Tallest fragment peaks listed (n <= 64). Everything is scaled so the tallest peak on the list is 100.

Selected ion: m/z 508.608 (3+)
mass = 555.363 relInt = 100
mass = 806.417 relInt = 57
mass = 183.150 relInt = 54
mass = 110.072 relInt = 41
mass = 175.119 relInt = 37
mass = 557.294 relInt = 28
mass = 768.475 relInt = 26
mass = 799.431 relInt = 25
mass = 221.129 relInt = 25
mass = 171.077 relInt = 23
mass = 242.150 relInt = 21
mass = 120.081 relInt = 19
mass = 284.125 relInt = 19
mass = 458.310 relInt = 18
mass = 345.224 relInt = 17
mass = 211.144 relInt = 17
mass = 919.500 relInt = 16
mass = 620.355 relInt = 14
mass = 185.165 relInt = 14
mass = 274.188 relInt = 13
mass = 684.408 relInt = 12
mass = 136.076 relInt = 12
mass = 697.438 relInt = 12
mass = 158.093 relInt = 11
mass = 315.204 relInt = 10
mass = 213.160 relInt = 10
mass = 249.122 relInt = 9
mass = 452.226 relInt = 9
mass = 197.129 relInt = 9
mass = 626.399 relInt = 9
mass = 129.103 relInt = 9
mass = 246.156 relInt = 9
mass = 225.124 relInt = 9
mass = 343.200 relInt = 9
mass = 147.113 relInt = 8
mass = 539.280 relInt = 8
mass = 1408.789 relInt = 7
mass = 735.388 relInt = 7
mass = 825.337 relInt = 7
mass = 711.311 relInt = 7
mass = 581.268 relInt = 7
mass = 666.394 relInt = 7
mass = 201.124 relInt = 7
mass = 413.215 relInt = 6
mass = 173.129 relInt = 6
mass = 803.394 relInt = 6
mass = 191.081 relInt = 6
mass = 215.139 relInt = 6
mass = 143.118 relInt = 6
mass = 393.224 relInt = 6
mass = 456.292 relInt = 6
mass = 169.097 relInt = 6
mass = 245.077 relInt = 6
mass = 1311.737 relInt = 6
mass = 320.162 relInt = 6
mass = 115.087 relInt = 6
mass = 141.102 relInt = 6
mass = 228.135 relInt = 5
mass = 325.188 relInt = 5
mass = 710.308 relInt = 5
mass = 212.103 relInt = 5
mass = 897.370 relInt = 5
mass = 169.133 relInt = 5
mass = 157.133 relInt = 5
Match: IQTVDPADEPLVAR (confident, 99%)
Modifications: none
Matched intensity: 38%
Protein: Decarbamoylnovobiocin carbamoyltransferase (novN, A0ABY3YVV6)
Location: 474-487
Protein's organism: Streptomyces rimosus
Measured neutral mass: 1522.802 Da
Stretches of unproven order: I1-Q2, V4-D5, P6-A7
Assignments: y1 175.119, y2 246.156, y3 345.224, y4 458.310, y5 555.363, y6 684.408, y7 799.431, b2 242.150, b3 343.200, b5 557.294, y1-NH3 158.093, y6-H2O 666.394, b2-NH3 225.124, b3-H2O 325.188, b5-H2O 539.280, a3 315.204, int(DPA) 284.125

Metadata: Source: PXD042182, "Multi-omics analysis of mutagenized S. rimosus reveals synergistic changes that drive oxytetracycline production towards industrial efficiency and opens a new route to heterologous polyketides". The sample was prepared from Streptomyces rimosus subsp. rimosus. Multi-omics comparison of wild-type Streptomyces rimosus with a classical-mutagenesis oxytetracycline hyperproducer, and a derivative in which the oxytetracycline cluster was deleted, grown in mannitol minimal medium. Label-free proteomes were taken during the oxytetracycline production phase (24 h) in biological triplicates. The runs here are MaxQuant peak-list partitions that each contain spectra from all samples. Sample conditions: material: cells. Proteins were proteolysed with trypsin. The data come from Q Exactive HF. Where isotope peaks gave a fragment's charge, it was converted to its singly charged m/z.